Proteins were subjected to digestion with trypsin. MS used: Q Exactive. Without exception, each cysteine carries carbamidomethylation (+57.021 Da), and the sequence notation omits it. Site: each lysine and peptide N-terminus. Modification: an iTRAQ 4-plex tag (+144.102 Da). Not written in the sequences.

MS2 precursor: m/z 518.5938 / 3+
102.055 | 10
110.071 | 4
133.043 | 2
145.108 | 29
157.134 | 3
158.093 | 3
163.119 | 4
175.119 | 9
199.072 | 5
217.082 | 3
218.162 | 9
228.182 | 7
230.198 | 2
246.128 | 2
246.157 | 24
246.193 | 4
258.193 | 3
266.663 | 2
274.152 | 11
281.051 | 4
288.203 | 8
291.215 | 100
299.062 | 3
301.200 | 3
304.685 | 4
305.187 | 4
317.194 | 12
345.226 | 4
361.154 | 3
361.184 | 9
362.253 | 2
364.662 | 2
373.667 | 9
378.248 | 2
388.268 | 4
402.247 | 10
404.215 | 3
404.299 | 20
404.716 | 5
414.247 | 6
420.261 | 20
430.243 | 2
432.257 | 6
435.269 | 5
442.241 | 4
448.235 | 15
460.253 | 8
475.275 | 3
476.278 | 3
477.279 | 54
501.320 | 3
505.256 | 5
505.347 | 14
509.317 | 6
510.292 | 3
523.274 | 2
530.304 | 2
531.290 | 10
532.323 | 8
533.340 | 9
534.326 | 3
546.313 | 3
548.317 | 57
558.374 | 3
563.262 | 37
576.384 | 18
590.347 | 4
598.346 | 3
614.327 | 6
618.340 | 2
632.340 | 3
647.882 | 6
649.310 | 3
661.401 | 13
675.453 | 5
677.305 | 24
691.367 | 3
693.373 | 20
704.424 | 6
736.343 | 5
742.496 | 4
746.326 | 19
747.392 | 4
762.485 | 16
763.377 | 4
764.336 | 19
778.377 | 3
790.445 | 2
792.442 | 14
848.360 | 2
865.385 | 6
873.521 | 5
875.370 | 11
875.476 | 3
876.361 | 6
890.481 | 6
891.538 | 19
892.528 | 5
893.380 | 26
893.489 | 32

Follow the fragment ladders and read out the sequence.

Charge 3+ and m/z 518.5938 put the neutral mass of the precursor at 1552.760 Da.

Stepping through the y ions from the C-terminus, beginning from water plus a proton (19.018):
y1 291.215: +272.197 = K(+144.10)
y2 420.261: +129.046 = E
y3 477.279: +57.018 = G
y4 548.317: +71.038 = A
y5 661.401: +113.084 = L/I
y6 790.445: +129.044 = E
Whole peptide (MH+) minus the last y ion: 763.32 = a stretch that the mass alone does not identify

The b-ion series, read from the N-terminus, with a start of 1.007 (one proton):
b1 246.157: +245.150 = T with the terminal +144.10
b2 317.194: +71.037 = A
b3 448.235: +131.041 = M
b4 563.262: +115.027 = D
b5 677.305: +114.043 = N
b6 764.336: +87.031 = S
b7 893.380: +129.044 = E

The peptide comes out as TAMDNSEIAGEK, calculated mass 1552.765 Da. Caveat: nothing in these steps tells L from I.

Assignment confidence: 0.99
Fragment matches: 291.22 y1 | 420.26 y2 | 477.28 y3 | 548.32 y4 | 661.40 y5 | 790.45 y6 | 246.16 b1 | 317.19 b2 | 448.24 b3 | 563.26 b4 | 677.31 b5 | 764.34 b6 | 893.38 b7 | 402.25 y2-H2O | 460.25 y3-NH3 | 530.30 y4-H2O | 531.29 y4-NH3 | 746.33 b6-H2O | 875.37 b7-H2O | 876.36 b7-NH3 | 218.16 a1 | 649.31 a5 | 736.34 a6 | 865.39 a7 | 199.07 int(SE-H2O) | 217.08 int(SE) | 102.06 immonium E | 145.11 cleaved tag